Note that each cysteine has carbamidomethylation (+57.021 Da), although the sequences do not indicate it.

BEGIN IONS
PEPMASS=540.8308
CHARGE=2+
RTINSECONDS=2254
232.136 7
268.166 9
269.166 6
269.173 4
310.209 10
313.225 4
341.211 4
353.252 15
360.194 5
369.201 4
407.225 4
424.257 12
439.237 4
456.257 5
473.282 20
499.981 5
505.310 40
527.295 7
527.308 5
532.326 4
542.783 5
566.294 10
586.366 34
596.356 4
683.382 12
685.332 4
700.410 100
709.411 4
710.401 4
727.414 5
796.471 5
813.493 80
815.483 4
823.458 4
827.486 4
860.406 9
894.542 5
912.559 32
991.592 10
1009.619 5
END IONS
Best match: APVINLLQGR 0.99
Chemical formula: C48H85N15O13 | Calculated monoisotopic mass: 1079.6451 Da | Mass error: +1.8 ppm | Intensity explained: 72% | Bond coverage: 7 of 9 | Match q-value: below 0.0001 | Protein: Type II secretion pathway protein L (CCNA_00180, A0A0H3C657)
Annotation:
700.410  y6
813.493  y7
505.310  y9 2+
586.366  y5
912.559  y8
473.282  y4
424.257  PVIN internal
683.382  y6-NH3
310.209  PVI internal
268.166  b3
1009.619  y9
796.471  y7-NH3
456.257  y4-NH3
360.194  y3

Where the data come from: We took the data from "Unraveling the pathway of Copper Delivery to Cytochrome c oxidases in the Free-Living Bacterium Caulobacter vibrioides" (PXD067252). Sample: Caulobacter vibrioides NA1000. Enzymatic digestion was performed using trypsin. Instrument: timsTOF Pro.